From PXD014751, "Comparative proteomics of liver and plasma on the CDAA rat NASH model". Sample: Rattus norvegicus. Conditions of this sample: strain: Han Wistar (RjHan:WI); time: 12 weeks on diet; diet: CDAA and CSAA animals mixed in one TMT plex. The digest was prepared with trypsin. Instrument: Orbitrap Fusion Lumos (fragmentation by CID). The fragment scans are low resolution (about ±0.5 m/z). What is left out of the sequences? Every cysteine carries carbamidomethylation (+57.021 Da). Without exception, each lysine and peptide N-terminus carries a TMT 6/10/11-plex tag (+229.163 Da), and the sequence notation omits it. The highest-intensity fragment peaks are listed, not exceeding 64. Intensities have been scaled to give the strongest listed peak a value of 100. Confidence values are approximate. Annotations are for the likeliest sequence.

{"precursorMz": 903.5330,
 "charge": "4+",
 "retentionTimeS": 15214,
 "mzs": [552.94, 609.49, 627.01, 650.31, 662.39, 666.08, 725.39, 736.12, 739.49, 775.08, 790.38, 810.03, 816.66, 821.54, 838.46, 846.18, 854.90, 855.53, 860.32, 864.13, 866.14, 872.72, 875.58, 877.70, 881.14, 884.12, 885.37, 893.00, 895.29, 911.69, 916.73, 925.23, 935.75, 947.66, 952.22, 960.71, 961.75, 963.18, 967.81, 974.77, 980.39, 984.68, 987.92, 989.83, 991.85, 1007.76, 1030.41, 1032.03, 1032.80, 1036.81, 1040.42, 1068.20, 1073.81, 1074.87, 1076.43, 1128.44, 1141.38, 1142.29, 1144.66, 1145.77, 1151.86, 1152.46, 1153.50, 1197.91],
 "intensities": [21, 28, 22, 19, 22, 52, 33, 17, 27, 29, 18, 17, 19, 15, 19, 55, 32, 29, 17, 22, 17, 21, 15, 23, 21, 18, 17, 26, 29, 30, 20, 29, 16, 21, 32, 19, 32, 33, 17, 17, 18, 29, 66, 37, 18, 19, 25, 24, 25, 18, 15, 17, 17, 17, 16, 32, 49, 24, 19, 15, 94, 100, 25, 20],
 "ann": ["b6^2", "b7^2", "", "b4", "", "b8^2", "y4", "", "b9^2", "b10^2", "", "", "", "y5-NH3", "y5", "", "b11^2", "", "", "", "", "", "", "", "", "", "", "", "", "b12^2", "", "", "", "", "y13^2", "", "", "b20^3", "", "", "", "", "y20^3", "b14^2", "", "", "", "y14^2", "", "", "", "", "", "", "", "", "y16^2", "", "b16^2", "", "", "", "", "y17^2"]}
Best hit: YGSIPKLIFACIVGYFAGKLSYVK
How sure: 99%
Modified residues: only the fixed ones
Theoretical neutral mass: 3610.1172 Da
Intensity explained: 34%
Protein match: OCIA domain-containing protein 1 (Ociad1, Q5XIG4)
Protein's organism: Rattus norvegicus
Residues whose order the peaks leave open: Y1-I4, P5-K6, V13-G14, Y15-F16, A17-K19, S21-K24